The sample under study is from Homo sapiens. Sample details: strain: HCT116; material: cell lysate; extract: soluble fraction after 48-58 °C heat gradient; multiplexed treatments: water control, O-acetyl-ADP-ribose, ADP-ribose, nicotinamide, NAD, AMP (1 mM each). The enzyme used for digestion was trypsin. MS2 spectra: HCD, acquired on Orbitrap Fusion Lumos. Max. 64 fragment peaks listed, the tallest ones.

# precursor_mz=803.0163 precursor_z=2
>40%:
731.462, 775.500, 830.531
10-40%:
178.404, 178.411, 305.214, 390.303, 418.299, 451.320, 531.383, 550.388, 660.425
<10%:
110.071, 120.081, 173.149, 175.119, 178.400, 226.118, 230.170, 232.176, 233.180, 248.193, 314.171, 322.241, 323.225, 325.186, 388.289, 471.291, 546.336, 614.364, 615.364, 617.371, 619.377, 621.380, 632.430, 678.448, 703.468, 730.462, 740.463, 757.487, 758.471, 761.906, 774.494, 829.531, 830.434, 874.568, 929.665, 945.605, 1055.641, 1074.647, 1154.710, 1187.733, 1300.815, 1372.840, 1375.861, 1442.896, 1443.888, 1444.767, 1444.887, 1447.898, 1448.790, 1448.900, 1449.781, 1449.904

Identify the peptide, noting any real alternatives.
[TMTpro]-ILEAVPQVK[TMTpro]
Confidence: 99%

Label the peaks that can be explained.
- int. PQ, 226.118
- tag ion, 305.214
- int. LEA, 314.171
- int. VPQ, 325.186
- a(1), 390.303
- b(1), 418.299
- y(1), 451.320
- b(2), 531.383
- y(2), 550.388
- a(3), 632.430
- b(3), 660.425
- y(3), 678.448
- a(4), 703.468
- b(4), 731.462
- y(4)-H2O, 757.487
- y(4)-NH3, 758.471
- y(4), 775.500
- b(5), 830.531
- y(5), 874.568
- y(6), 945.605
- b(7), 1055.641
- y(7), 1074.647
- b(8), 1154.710
- y(8), 1187.733

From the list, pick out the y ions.
y1, y2, y3, y4, y5, y6, y7 and y8.

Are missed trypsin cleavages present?
No missed cleavages.